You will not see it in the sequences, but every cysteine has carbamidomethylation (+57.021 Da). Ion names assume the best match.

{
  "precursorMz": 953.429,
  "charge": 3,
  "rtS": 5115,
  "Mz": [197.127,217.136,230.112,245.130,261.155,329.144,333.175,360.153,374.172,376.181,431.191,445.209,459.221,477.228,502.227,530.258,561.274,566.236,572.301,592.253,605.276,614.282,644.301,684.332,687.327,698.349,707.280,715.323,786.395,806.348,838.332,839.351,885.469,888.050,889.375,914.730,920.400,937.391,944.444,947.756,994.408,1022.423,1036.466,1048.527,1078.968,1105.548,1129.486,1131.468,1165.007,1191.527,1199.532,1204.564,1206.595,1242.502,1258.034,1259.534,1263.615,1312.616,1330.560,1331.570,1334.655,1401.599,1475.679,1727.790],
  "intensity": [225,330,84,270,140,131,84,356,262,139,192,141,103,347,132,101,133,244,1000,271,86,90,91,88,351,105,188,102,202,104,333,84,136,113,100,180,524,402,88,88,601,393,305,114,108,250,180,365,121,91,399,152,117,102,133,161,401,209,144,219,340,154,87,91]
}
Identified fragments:
994.408,y10
920.400,y27^3+
937.391,y9
1022.423,y20^2+
1131.468,y11
360.153,int. PFD
477.228,y5
592.253,y6
566.236,y11^2+
197.127,b2
1331.570,y26^2+
431.191,int. PFDA
707.280,y7
1129.486,y22^2+
1259.534,y12
1401.599,y14
1330.560,y13
1258.034,y25^2+
502.227,int. PFDAA
1165.007,y23^2+
888.050,y26^3+
1078.968,y21^2+
806.348,y8
459.221,b4
1242.502,y12-NH3
530.258,b5
889.375,y18^2+
1191.527,b23^2+
1727.790,b17
684.332,b7-H2O
947.756,p-NH3^3+
333.175,y3
230.112,y5-H2O^2+
Assignment: VPFDAATLHESSAMAAQHGMVDDGSGEK 0.99
Molecular formula: C119H184N34O44S2 | Cleavages seen: 20 of 27 | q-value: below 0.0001 | Neutral mass: 2857.265 Da | Residues the ladder does not order: H9-E10, S11-M14, G24-S25, G26-K28

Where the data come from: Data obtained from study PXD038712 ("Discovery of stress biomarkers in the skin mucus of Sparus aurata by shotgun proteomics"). Species: Sparus aurata. Gilthead seabream were exposed to mild and more intense levels of different stressors (overcrowding, repeated net-handling, hypoxia) in triplicate tanks, with four fish per tank sampled. Skin mucus proteomes were profiled by shotgun proteomics to find minimally invasive stress biomarkers and stress-related pathway changes. The proteins were cleaved with trypsin. Spectra were acquired on Q Exactive.